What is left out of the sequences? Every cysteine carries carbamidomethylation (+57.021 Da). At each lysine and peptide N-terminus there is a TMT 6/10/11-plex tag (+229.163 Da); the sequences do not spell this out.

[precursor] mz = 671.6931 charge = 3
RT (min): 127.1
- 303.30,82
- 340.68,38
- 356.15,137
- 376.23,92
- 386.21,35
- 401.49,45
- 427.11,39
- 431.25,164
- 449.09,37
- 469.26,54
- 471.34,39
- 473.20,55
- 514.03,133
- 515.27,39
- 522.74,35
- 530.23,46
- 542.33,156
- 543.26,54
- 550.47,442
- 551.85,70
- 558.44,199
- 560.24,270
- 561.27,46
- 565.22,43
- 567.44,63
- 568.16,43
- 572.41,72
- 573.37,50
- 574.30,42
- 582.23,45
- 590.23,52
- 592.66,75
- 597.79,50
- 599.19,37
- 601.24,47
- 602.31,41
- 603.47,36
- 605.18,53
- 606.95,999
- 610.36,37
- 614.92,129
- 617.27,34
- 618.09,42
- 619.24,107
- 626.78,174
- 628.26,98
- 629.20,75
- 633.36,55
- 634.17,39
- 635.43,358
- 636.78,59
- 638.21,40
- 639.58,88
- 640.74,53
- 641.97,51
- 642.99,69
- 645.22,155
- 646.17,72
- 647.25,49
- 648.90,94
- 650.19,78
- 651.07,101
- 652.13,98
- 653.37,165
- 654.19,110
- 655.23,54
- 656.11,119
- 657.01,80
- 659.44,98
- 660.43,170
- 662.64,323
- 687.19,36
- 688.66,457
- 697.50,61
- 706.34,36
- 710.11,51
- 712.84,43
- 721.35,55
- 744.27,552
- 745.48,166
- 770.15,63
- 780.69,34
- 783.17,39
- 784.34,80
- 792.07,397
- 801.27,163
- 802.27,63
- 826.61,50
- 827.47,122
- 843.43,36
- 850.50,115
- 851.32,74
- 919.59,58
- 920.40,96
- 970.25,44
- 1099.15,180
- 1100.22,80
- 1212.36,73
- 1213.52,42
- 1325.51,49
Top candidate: LQAMAPEEILQEQQR, firm
PTMs: only the fixed ones
Formula: C83[13C]4H146N23[15N]O28S
Monoisotopic mass: 2012.0564 Da
Intensity explained: 41%
Cleavages seen: 10 of 14
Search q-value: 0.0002
Source protein: RNA polymerase II-associated protein 1 (RPAP1, Q9BWH6)
Residues: 235-249
Measured neutral mass: 2012.057 Da
Annotated peaks: {"y2": 303.30, "y3": 431.25, "b2": 471.34, "b3": 542.33, "b8(2+)": 550.47, "y4": 560.24, "y4 13C": 561.27, "b9(2+)": 606.95, "y10(2+)": 635.43, "y5": 688.66, "b5": 744.27, "y6-17": 784.34, "b12(2+)": 792.07, "y6": 801.27, "y6 13C": 802.27, "b14(2+)": 920.40}

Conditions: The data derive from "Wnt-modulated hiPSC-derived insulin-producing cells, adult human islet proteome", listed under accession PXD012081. Sample origin: Homo sapiens. Sample details: run type: fraction series; material: hiPSC-derived pancreatic endocrine cells and adult pancreatic islets (mixed in TMT pool); extract: basic pH reversed-phase peptide fraction. The proteins had been digested by trypsin. Instrument used: Orbitrap Fusion. Fragmentation used: CID. Fragment masses are of low resolution, good to about 0.5 m/z.